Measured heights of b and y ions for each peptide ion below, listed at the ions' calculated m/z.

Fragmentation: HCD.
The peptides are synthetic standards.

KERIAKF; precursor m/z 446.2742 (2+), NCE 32
(166.086 64) [y(1)]
(294.181 14) [y(2)]
(363.735 65) [b(6)++]
(414.246 9) [b(3)]
(527.330 7) [b(4)]
(598.367 100) [b(5)]
(634.404 13) [y(5)]
(726.462 37) [b(6)]
(763.446 33) [y(6)]

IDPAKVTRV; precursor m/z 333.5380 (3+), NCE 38
(118.086 4) [y(1)]
(229.118 11) [b(2)]
(274.187 12) [y(2)]
(301.703 6) [y(5)++]
(337.221 7) [y(6)++]
(375.235 99) [y(3)]
(385.748 8) [y(7)++]
(474.303 93) [y(4)]
(602.398 74) [y(5)]
(673.436 100) [y(6)]

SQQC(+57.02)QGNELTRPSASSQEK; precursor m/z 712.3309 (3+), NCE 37
(147.113 30) [y(1)]
(216.098 100) [b(2)]
(276.155 23) [y(2)]
(344.156 21) [b(3)]
(404.214 5) [y(3)]
(417.204 2) [y(8)++]
(491.246 15) [y(4)]
(495.254 7) [y(9)++]
(504.187 6) [b(4)]
(545.778 15) [y(10)++]
(578.278 12) [y(5)]
(602.320 21) [y(11)++]
(649.315 8) [y(6)]
(666.841 12) [y(12)++]
(723.863 13) [y(13)++]
(736.347 5) [y(7)]
(752.374 60) [y(14)++]
(816.403 27) [y(15)++]
(822.873 2) [b(15)++]
(833.400 42) [y(8)]
(896.418 36) [y(16)++]
(960.447 10) [y(17)++]
(989.501 9) [y(9)]
(1090.549 15) [y(10)]
(1203.633 10) [y(11)]
(1302.586 2) [b(11)]
(1332.675 5) [y(12)]
(1446.718 3) [y(13)]
(1503.740 14) [y(14)]
(1631.798 5) [y(15)]

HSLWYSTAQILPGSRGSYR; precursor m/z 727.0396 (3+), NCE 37
(175.119 36) [y(1)]
(225.098 100) [b(2)]
(338.182 28) [y(2)]
(440.225 19) [y(8)++]
(482.236 11) [y(4)]
(496.767 8) [y(9)++]
(524.262 5) [b(4)]
(553.309 5) [y(10)++]
(617.339 6) [y(11)++]
(638.337 3) [y(5)]
(652.857 12) [y(12)++]
(687.325 8) [b(5)]
(703.381 17) [y(13)++]
(746.897 39) [y(14)++]
(771.391 2) [b(14)++]
(774.357 2) [b(6)]
(782.390 4) [y(7)]
(828.429 61) [y(15)++]
(875.405 2) [b(7)]
(879.443 25) [y(8)]
(921.468 60) [y(16)++]
(978.010 39) [y(17)++]
(992.527 8) [y(9)]
(1021.526 47) [y(18)++]
(1074.500 4) [b(9)]
(1105.611 6) [y(10)]
(1233.670 4) [y(11)]
(1492.787 3) [y(14)]

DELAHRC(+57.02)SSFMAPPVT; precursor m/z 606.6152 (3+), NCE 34
(110.071 6) [H immonium]
(120.066 36) [y(1)]
(219.134 1) [y(2)]
(245.077 8) [b(2)]
(316.187 5) [y(3)]
(358.161 3) [b(3)]
(413.239 10) [y(4)]
(429.198 2) [b(4)]
(485.214 2) [b(8)++]
(528.730 12) [b(9)++]
(566.257 2) [b(5)]
(602.264 50) [b(10)++]
(667.784 62) [b(11)++]
(703.303 100) [b(12)++]
(751.829 5) [b(13)++]
(800.356 2) [b(14)++]
(1203.521 2) [b(10)]
(1405.599 1) [b(12)]

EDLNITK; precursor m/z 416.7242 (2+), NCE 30
(147.113 43) [y(1)]
(245.077 9) [b(2)]
(248.160 100) [y(2)]
(294.689 4) [y(5)++]
(361.245 35) [y(3)]
(475.287 61) [y(4)]
(588.372 30) [y(5)]
(703.398 14) [y(6)]

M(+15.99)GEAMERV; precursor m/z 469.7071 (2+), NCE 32
(118.086 2) [y(1)]
(205.064 30) [b(2)]
(267.639 1) [y(4)++]
(274.187 15) [y(2)]
(334.107 22) [b(3)]
(403.230 32) [y(3)]
(405.144 3) [b(4)]
(411.168 2) [b(7)++]
(534.270 48) [y(4)]
(605.308 100) [y(5)]
(734.350 31) [y(6)]
(791.372 50) [y(7)]